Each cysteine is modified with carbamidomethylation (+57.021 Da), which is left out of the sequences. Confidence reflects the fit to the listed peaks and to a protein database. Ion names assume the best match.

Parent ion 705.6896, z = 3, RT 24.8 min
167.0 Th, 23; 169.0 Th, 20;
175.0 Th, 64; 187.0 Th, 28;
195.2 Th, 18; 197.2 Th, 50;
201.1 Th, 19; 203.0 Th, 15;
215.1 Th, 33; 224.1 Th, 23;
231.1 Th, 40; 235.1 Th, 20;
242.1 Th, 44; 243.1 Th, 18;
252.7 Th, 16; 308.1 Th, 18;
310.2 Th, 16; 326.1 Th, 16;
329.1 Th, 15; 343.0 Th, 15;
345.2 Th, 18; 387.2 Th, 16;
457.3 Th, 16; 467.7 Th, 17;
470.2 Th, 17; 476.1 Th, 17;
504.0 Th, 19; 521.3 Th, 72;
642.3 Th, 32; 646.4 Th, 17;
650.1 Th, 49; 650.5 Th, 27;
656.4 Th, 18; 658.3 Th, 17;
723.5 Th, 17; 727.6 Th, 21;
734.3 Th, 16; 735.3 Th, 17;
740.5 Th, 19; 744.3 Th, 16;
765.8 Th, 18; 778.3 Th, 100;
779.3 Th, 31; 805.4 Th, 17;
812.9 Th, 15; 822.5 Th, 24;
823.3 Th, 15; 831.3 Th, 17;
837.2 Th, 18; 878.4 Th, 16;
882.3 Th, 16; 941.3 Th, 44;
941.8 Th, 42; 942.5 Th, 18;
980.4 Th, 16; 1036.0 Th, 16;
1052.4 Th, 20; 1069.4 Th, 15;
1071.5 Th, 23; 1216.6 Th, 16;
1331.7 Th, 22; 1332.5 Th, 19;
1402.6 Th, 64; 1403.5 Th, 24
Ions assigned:
ion	m/z
y1	175.0
y4	521.3
y5	650.1
y6	778.3
y7	941.3
y8	1069.4
y9	1216.6
y10	1331.7
y11	1402.6
y12^2	765.8
y13^2	822.5
b2	242.1
b2-18	224.1
b3-17 or y5^2	326.1
y6 13C	779.3
y11 13C	1403.5
Ranking:
- KITELKADFQYQESQMR, near certain, 99%
Chemical formula: C92H147N25O30S; Precursor error: +0.2 ppm; Intensity explained: 39%; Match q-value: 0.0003; Order not fixed by the main ion series: K1-I2, T3-E4, S14-M16

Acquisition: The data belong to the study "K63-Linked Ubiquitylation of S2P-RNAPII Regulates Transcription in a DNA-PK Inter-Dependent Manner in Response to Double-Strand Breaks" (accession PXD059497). This sample is of Homo sapiens origin. Experimental condition: strain: U2OS; material: cell lysate immunoprecipitate; treatment: untreated control; antibody: control IgG; extract: immunoprecipitation, on-bead digestion. Enzyme used for proteolysis: trypsin. Spectra were acquired by HCD fragmentation; the instrument was Orbitrap Fusion Lumos. Fragment masses are of low resolution, good to about 0.5 m/z.